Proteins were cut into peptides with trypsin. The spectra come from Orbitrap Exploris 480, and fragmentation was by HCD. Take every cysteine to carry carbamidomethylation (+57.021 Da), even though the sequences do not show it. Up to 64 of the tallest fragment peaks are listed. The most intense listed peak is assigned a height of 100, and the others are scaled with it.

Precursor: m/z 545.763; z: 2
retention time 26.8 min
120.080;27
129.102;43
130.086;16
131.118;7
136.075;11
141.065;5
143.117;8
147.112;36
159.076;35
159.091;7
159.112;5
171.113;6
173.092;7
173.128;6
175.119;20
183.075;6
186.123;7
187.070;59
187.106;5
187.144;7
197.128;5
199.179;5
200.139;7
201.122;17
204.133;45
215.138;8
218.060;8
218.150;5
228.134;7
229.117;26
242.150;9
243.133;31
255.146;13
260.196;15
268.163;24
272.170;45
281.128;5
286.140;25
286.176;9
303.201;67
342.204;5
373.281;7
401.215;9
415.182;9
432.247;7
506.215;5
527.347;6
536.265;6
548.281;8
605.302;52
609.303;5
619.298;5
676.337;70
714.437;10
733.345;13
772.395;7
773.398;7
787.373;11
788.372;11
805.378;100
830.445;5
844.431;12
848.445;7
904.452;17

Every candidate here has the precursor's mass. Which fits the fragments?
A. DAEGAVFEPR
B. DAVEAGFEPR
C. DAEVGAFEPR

It is B, DAVEAGFEPR. Ion types: b and y; matched: 6 for A, 11 for B and 8 for C.

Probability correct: 99%
Assignments: Imm-F 120.080, AV-CO internal 143.117, a2+ 159.076, AV internal 171.113, y1+ 175.119, b2+ 187.070, VE-CO internal 201.122, VE internal 229.117, y2-NH3+ 255.146, y2+ 272.170, b3+ 286.140, y3+ 401.215, b4+ 415.182, y4+ 548.281, y5+ 605.302, y6+ 676.337, y7-H2O+ 787.373, y7+ 805.378, y8+ 904.452